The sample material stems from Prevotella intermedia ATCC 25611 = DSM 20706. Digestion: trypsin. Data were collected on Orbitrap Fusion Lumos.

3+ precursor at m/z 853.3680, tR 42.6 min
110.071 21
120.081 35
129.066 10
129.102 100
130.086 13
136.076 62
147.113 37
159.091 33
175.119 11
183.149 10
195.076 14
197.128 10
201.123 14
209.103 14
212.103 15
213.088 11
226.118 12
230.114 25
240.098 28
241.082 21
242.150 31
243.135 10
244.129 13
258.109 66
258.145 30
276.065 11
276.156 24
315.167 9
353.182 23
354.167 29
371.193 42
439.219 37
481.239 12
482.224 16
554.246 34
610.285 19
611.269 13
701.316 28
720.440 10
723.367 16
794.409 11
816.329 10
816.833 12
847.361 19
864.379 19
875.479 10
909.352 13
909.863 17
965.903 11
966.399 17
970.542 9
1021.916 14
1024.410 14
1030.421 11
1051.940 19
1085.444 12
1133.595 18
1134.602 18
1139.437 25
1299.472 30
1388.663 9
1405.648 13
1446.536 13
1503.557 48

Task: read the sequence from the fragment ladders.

With m/z 853.3680 and charge 3+, the precursor has a neutral mass of 2557.082 Da.

y fragments, read from the C-terminus, starting with one water and one proton (19.018):
y1 147.113: +128.095 = K
y2 276.156: +129.043 = E
y3 439.219: +163.063 = Y
y4 554.246: +115.027 = D
y5 701.316: +147.070 = F
y6 864.379: +163.063 = Y
y7 1024.410: +160.031 = C(+57.02)
y8 1139.437: +115.027 = D
y9 1299.472: +160.035 = C(+57.02)
y10 1446.536: +147.064 = F
y11 1503.557: +57.021 = G
Subtract the last y ion from the whole peptide (MH+): 1054.53 = an unassigned stretch

b ions: N-terminus first, starting mass one proton (1.007):
b2 258.109: +257.102 = a gap that could be A + W, or C(+57.02) + P, or E + Q
b3 371.193: +113.084 = L/I

b 371.193 plus y 1503.557 differs from the neutral mass plus two protons by 684.35 = an unassigned stretch

Together the steps give <gap 257.102>L<gap 684.35>GFC[Carbamidomethyl]DC[Carbamidomethyl]YFDYEK, with each open stretch written as its mass. L is written for L/I.

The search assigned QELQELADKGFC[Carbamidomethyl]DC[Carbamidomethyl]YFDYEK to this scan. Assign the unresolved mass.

257.102 Da is QE, whose residues add up to 257.101.
684.35 Da is QELADK, whose residues add up to 684.344.
The whole peptide comes to 2557.078 Da, against 2557.082 measured.

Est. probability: 99%
Matched peaks:
120.081: F immonium
129.102: y(1)-H2O
130.086: y(1)-NH3
136.076: Y immonium
147.113: y(1)
230.114: a(2)
240.098: b(2)-H2O
241.082: b(2)-NH3
242.150: LQ internal
243.135: EL internal
244.129: DK internal
258.109: b(2)
258.145: y(2)-H2O
276.065: C[Carbamidomethyl]D internal
276.156: y(2)
315.167: ADK internal
353.182: b(3)-H2O
354.167: b(3)-NH3
371.193: b(3)
439.219: y(3)
481.239: b(4)-H2O
482.224: b(4)-NH3
554.246: y(4)
610.285: b(5)-H2O
611.269: b(5)-NH3
701.316: y(5)
723.367: b(6)-H2O
794.409: b(7)-H2O
816.329: y(12) 2+
816.833: y(12) 2+ isotope
847.361: precursor-H2O 3+
864.379: y(6)
965.903: y(15) 2+
966.399: y(15) 2+ isotope
1021.916: y(16)-NH3 2+
1024.410: y(7)
1030.421: y(16) 2+
1085.444: y(17)-H2O 2+
1139.437: y(8)
1299.472: y(9)
1446.536: y(10)
1503.557: y(11)